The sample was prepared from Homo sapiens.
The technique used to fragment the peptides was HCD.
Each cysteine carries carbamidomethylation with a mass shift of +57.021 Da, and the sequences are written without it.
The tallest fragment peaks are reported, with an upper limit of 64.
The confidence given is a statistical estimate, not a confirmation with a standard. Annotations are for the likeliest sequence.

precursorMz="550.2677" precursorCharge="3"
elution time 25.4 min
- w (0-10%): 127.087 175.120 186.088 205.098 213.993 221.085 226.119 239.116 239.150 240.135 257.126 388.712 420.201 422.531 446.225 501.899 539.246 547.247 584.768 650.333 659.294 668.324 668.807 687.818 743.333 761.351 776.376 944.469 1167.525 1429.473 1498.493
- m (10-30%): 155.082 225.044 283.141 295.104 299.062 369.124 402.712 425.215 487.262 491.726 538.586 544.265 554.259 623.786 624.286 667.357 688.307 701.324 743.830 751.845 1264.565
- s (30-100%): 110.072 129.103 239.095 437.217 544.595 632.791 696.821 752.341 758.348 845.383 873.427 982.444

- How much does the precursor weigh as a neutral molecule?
  It is 1647.781 Da, since (m/z − 1.00728) × 3 gives that value.

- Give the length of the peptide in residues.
  A total of 15 residues.

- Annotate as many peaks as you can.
  - 175.120: y1 +R
- 425.215: y3 +YS
- 554.259: y4 +E
- 701.324: y5 +F
- 758.348: y6 +G
- 845.383: y7 +S
- 982.444: y8 +H
- 491.726: y8++
- 1167.525: y10 +GQ
- 1264.565: y11 +P
- 632.791: y11++
- 696.821: y13++ +GA
- 667.357: b7
- 402.712: b8++ +H
- 446.225: b9++ +S
- 547.247: y9-NH3++
- 623.786: y11-H2O++
- 624.286: y11-NH3++
- 687.818: y13-H2O++
- 688.307: y13-NH3++
- 751.845: y14-H2O++
- 752.341: y14-NH3++
- 239.150: b2-H2O
- 240.135: b2-NH3
- 650.333: b7-NH3
- 873.427: b9-H2O
- 437.217: b9-H2O++
- 544.265: parent-H2O+++
- 544.595: parent-NH3+++
- 127.087: internal PG-CO
- 155.082: internal PG
- 186.088: internal QG
- 205.098: internal GF
- 226.119: internal GAP
- 257.126: internal QGA
- 283.141: internal PGQ
- 420.201: internal PGQH
- 110.072: imm. H

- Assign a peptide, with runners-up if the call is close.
  KQGAPGQHSGFEYSR
Posterior probability: 0.99